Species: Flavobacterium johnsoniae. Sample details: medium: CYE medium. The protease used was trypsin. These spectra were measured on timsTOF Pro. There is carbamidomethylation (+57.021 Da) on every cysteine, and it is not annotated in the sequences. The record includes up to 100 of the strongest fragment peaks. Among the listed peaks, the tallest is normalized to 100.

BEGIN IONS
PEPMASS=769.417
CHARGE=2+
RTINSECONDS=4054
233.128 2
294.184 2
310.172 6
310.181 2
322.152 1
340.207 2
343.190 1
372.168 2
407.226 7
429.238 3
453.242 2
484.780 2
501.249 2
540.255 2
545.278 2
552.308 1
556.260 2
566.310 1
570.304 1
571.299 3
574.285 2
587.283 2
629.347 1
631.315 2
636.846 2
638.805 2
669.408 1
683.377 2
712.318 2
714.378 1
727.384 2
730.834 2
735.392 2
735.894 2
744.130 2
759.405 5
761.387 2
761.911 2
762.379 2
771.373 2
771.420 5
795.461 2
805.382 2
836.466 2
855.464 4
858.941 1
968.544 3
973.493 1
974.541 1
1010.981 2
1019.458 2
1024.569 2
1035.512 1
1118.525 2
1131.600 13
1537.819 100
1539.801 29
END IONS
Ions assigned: 310.17 (y2 +YK), 407.23 (y3 +P), 683.38 (y5 +LY), 1024.57 (y8 +LVE), 570.30 (y9 2+ +D), 855.46 (b7), 968.54 (b8 +L), 484.78 (b8 2+), 1131.60 (b9 +Y), 566.31 (b9 2+), 1537.82 (prec)
Proposed peptides:
  ERLDLVELYPYK (confident)
Modifications: none
Formula: C72H112N16O21
Calculated monoisotopic mass: 1536.8188 Da
Bonds covered: 6 of 11
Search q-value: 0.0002
Organism: Flavobacterium johnsoniae